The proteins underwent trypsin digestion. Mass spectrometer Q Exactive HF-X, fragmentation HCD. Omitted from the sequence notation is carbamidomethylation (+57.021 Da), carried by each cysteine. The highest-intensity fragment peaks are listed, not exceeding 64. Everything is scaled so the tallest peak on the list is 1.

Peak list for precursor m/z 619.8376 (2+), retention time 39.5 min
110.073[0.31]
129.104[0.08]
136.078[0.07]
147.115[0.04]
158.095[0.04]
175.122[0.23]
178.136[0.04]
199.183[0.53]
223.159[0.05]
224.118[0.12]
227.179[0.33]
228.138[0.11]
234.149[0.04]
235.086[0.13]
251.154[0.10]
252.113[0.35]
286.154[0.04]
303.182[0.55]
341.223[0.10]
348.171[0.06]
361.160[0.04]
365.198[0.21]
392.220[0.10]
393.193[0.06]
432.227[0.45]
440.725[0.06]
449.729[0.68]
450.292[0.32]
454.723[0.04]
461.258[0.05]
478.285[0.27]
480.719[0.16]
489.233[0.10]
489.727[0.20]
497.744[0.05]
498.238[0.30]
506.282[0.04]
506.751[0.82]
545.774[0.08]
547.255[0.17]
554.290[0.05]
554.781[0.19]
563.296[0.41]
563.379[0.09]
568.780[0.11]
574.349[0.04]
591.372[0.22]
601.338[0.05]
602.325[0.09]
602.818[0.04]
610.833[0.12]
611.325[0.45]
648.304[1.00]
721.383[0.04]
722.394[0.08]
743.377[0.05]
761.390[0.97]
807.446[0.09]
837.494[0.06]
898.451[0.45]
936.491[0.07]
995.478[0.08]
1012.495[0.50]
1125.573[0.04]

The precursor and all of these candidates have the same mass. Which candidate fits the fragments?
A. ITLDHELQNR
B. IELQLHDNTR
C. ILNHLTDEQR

Option C.

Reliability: confident
Peak assignments: y1 = 175.12; y2 = 303.18; y3 = 432.23; y4 = 547.26; y5 = 648.30; y6 = 761.39; y7 = 898.45; y7++ = 449.73; y8 = 1012.50; y8++ = 506.75; y9 = 1125.57; y9++ = 563.30; b2 = 227.18; b3 = 341.22; b4 = 478.29; b5 = 591.37; b7 = 807.45; b8 = 936.49; y1-NH3 = 158.10; y2-NH3 = 286.15; y6-H2O = 743.38; y7-H2O++ = 440.73; y8-NH3 = 995.48; y8-H2O++ = 497.74; y8-NH3++ = 498.24; y9-H2O++ = 554.29; y9-NH3++ = 554.78; b4-NH3 = 461.26; b5-NH3 = 574.35; a2 = 199.18; a4 = 450.29; precursor-H2O++ = 610.83; precursor-NH3++ = 611.33; int. HL-CO = 223.16; int. NH-CO = 224.12; int. LN = 228.14; int. HL = 251.15; int. NH = 252.11; int. LNH = 365.20; H immonium = 110.07